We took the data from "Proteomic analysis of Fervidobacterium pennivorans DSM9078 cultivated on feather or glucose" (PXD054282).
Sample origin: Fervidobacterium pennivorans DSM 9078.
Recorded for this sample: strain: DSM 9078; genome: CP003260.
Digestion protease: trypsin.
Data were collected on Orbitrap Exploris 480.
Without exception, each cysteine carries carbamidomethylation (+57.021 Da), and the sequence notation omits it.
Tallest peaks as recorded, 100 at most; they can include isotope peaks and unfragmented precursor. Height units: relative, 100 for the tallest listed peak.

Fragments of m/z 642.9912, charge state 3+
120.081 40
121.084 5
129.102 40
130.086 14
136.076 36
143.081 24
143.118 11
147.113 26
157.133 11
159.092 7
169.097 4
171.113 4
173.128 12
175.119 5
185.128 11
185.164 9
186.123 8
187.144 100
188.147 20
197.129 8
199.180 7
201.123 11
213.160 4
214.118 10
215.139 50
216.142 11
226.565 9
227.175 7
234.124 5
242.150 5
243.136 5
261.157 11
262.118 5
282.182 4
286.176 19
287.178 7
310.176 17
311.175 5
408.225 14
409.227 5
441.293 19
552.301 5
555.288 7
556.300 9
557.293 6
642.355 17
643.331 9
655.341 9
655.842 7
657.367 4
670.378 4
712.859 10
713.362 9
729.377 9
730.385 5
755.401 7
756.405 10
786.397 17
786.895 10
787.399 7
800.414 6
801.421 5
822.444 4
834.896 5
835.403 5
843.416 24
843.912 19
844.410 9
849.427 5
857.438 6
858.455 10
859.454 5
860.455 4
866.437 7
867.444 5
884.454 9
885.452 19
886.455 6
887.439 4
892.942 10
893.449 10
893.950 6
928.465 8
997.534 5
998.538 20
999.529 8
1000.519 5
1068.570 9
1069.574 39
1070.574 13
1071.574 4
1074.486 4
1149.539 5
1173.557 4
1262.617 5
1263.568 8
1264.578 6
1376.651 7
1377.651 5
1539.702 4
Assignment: AAVNFDLLDRMEELYK (99%)
Formula: C86H135N21O27S
Precursor error: -2.0 ppm
Intensity explained: 33%
Cleavages seen: 9 of 15
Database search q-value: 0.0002
From protein: Phosphomannomutase (Ferpe_0261, H9UA64)
Order taken from the database: L7-E12, E13-L14
Ion assignments: imm F = 120.081 | imm F+i = 121.084 | y1-18 = 129.102 | y1-17 = 130.086 | imm Y = 136.076 | b2 = 143.081 | y1 = 147.113 | b3 = 242.150 | y2 = 310.176 | y4 = 552.301 | y10^2 = 655.341 | y10^2+i = 655.842 | y11^2 = 712.859 | y11^2+i = 713.362 | y12^2 = 786.397 | y12^2+i = 786.895 | y12^2+2i = 787.399 | y13-17^2 = 834.896 | y13-17^2+i = 835.403 | y13^2 = 843.416 | y13^2+i = 843.912 | y13^2+2i = 844.410 | y14^2 = 892.942 | y14^2+i = 893.449 | y14^2+2i = 893.950 | y15^2 = 928.465
Probable co-eluting peptide: TLALESLFFNK (2+, m/z 641.86): b2 = 215.139 | y2 = 261.157 | b3 = 286.176 | y3 = 408.225 | y4 = 555.288 | y7 = 884.454 | y8 = 997.534 | y9 = 1068.570